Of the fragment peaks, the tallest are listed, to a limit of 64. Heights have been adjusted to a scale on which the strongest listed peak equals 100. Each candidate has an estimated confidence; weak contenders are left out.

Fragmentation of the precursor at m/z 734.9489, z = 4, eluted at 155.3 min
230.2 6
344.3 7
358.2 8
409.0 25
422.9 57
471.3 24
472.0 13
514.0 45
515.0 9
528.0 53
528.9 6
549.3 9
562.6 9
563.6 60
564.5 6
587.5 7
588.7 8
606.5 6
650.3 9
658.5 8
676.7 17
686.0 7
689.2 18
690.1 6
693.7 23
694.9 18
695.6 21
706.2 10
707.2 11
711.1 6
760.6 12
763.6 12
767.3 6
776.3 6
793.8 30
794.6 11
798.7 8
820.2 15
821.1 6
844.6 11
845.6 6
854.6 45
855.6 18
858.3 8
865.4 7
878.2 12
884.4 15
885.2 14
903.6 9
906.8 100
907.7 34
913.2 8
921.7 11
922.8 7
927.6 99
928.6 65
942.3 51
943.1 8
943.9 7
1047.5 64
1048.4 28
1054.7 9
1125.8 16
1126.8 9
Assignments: 658.5 (y6) | 854.6 (y8) | 606.5 (y9++) | 650.3 (y10++) | 693.7 (y11++) | 793.8 (y13++) | 858.3 (y14++) | 906.8 (y15++) | 942.3 (y16++) | 1047.5 (y18++) | 587.5 (b1) | 358.2 (b2++) | 844.6 (b3) | 422.9 (b3++) | 471.3 (b4++) | 1054.7 (b5) | 528.0 (b5++) | 1125.8 (b6) | 563.6 (b6++) | 676.7 (b8++) | 820.2 (b11++) | 760.6 (b15+++) | 921.7 (b20+++) | 845.6 (b3 isotope) | 855.6 (y8 isotope) | 1126.8 (b6 isotope)
Ranked matches: {"[+229.1629]-K[+229.1629]QEPIAPESISSK[+229.1629]PVIVTGLR": 0.99}
Modifications: a TMT 6/10/11-plex tag on the N-terminus, a TMT 6/10/11-plex tag on K1 and a TMT 6/10/11-plex tag on K13
Formula: C124[13C]12H233N30[15N]3O37
Precursor mass error: -0.5 ppm
Order not fixed by the main ion series: S9-I10, P14-V15, I16-L20

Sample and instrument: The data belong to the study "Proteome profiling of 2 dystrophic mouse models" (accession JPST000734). Biological source: Mus musculus. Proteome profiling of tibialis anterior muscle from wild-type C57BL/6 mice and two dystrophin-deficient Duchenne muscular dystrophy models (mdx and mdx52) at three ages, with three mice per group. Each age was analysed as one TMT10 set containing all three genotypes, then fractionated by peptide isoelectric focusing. Sample details: strain: C57BL/6 background; material: tibialis anterior muscle; health: mixed: healthy and Duchenne muscular dystrophy models; time: 16 weeks of age; multiplexed genotypes: wild type, mdx, mdx52 (3 mice each). The sample was digested using trypsin. The instrument in this experiment was Q Exactive; ions were fragmented by CID. Low-resolution MS/MS; allow 0.5 m/z on fragment masses.